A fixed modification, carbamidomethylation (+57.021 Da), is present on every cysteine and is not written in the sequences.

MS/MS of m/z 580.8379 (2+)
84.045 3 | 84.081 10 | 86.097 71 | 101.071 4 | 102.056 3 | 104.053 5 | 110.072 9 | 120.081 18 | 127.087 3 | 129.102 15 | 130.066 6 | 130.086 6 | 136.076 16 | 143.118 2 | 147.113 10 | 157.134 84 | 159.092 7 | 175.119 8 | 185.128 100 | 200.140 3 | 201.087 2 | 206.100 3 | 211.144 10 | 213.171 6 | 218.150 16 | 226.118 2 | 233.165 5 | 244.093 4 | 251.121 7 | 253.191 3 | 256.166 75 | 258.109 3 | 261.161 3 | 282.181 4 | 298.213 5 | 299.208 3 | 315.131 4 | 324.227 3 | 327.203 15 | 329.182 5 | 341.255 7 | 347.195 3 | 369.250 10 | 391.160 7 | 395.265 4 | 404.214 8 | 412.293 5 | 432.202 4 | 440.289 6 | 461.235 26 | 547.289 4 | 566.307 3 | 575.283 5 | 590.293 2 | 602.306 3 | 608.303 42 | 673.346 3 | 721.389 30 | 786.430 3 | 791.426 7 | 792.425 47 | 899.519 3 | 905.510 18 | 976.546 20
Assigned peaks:
147.113,y1 +K
218.150,y2 +A
347.195,y3 +E
404.214,y4 +G
461.235,y5 +G
608.303,y6 +F
721.389,y7 +I
792.425,y8 +A
905.510,y9 +L
976.546,y10 +A
185.128,b2 +AL
256.166,b3 +A
369.250,b4 +L
440.289,b5 +A
129.102,y1-H2O
130.086,y1-NH3
200.140,y2-H2O
329.182,y3-H2O
590.293,y6-H2O
157.134,a2
341.255,a4
412.293,a5
201.087,internal-EA
233.165,internal-IF-CO
244.093,internal-GGE
258.109,internal-GEA
261.161,internal-IF
298.213,internal-LAL
315.131,internal-GGEA
391.160,internal-FGGE
84.045,Imm-E-H2O
84.081,Imm-K-NH3
86.097,Imm-L/I
102.056,Imm-E
120.081,Imm-F
Suggested sequence: ALALAIFGGEAK - confident, 99%
Elemental formula: C54H89N13O15
Calculated mass: 1159.6601 Da
Precursor error: +1.0 ppm
Bonds covered: 10 of 11
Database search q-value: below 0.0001
Neutral mass: 1159.661 Da
Likely interfering peptide: MFIVDHTILAGLPCR, charge 3, m/z 581.64; its peaks: y1 175.119, y3 432.202, y5 602.306, y6 673.346, y7 786.430, y8 899.519

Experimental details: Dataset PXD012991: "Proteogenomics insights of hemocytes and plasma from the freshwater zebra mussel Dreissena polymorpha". Taxon: Dreissena polymorpha. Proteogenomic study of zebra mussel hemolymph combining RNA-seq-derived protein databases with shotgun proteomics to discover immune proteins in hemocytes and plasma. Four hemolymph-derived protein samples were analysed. Digested with trypsin. The data come from Q Exactive.